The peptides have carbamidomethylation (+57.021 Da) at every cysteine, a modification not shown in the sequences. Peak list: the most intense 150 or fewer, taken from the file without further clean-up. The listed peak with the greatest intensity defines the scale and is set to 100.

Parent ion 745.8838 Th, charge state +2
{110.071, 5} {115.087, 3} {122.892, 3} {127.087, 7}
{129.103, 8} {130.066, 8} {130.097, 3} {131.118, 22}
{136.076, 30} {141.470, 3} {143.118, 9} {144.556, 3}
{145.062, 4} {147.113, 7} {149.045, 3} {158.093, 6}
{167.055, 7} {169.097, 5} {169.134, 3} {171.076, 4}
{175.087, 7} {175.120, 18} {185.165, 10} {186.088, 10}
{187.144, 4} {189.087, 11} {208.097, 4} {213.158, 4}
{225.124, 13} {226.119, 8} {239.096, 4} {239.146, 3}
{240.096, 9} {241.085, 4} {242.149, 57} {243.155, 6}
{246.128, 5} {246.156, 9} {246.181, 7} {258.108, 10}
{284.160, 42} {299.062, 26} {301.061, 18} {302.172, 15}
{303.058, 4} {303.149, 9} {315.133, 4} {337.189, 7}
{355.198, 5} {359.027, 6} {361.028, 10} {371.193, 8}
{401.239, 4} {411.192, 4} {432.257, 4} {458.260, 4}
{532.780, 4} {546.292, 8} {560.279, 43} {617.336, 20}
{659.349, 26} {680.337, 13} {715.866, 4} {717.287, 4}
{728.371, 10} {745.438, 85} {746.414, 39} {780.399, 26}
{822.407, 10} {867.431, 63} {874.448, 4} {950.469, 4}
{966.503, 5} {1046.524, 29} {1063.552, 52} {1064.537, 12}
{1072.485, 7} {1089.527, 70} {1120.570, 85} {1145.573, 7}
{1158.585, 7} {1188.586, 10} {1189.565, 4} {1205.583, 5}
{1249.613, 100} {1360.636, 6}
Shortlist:
  LQEGPVSYANAVSR 99%
Calculated monoisotopic mass: 1489.7525 Da; Intensity explained: 49%; Bonds covered: 10 of 13; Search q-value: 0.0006; Residues the ladder does not order: L1-Q2, A11-S13
Marked peaks:
- 136.076: imm. Y
- 158.093: y(1)-NH3
- 175.120: y(1)
- 186.088: internal AN
- 225.124: b(2)-NH3
- 240.096: internal QE-H2O
- 242.149: b(2)
- 243.155: b(2) isotope
- 258.108: internal QE
- 284.160: internal PVS
- 371.193: b(3)
- 411.192: b(4)-NH3
- 432.257: y(4)
- 546.292: y(5)
- 617.336: y(6)
- 680.337: y(13)-H2O++
- 780.399: y(7)
- 867.431: y(8)
- 966.503: y(9)
- 1046.524: y(10)-NH3
- 1063.552: y(10)
- 1120.570: y(11)
- 1249.613: y(12)
- 1360.636: y(13)-NH3

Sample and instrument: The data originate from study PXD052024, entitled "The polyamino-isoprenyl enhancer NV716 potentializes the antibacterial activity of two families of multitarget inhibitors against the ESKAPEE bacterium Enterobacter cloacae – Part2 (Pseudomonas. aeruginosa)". The sample was taken from Pseudomonas aeruginosa BWHPSA046. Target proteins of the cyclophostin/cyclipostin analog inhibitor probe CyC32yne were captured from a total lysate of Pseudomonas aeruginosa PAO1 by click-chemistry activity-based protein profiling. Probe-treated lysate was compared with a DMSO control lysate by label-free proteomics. Experimental condition: strain: PAO1; material: total cell lysate; extract: streptavidin enrichment of desthiobiotin-clicked proteins. The digestion used trypsin. The mass spectrometer used for acquisition was Q Exactive Plus. These are deconvoluted peaks, so an ion of higher charge, the precursor included, can appear at its 1+ m/z.